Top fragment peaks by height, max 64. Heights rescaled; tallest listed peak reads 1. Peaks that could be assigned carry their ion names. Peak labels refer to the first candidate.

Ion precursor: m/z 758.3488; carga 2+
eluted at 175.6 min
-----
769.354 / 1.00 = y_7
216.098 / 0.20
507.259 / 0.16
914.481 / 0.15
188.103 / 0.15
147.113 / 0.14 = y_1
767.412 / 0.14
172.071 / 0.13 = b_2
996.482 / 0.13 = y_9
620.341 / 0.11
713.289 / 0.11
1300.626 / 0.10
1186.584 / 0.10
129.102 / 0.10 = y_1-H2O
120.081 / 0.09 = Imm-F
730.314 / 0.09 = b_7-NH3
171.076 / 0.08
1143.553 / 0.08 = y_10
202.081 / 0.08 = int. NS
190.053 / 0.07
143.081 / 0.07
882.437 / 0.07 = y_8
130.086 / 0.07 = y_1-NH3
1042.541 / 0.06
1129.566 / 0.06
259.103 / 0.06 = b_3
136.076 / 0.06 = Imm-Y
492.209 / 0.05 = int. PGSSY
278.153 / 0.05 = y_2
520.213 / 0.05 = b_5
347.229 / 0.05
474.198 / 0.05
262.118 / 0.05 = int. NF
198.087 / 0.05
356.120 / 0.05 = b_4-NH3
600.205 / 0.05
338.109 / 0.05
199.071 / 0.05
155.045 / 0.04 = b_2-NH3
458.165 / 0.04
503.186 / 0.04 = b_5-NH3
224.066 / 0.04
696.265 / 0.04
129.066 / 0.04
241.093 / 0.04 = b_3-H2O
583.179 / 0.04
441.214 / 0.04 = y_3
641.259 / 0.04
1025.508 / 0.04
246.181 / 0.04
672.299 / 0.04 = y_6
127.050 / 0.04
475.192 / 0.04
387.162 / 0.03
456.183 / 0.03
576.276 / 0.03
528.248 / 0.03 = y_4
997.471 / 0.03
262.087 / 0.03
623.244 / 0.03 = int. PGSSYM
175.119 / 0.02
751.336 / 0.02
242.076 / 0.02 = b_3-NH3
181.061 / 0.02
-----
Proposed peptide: GNSNFNIPGSSYMK
Confidence in the match: high, 99%
Other possibilities: nothing close
PTMs: none
Intensity explained: 52%
Backbone bonds with an ion: 11 of 13
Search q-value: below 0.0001
Measured neutral mass: 1514.683 Da
Further peaks fit a co-eluting peptide: NTNGSQFFIC(cam)TVK/2 at m/z 758.37, with b_2 216.098, y_2 246.181, y_3 347.229, b_4 387.162, y_4 507.259, y_5 620.341, y_6 767.412, y_7 914.481, y_8 1042.541, y_9 1129.566, y_10 1186.584, y_11 1300.626

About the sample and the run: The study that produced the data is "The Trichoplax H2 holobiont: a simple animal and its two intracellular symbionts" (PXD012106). Source organism: Trichoplax sp. H2. Sample conditions: material: whole animals. Digestion was done with trypsin. Run on Q Exactive, fragmented with HCD.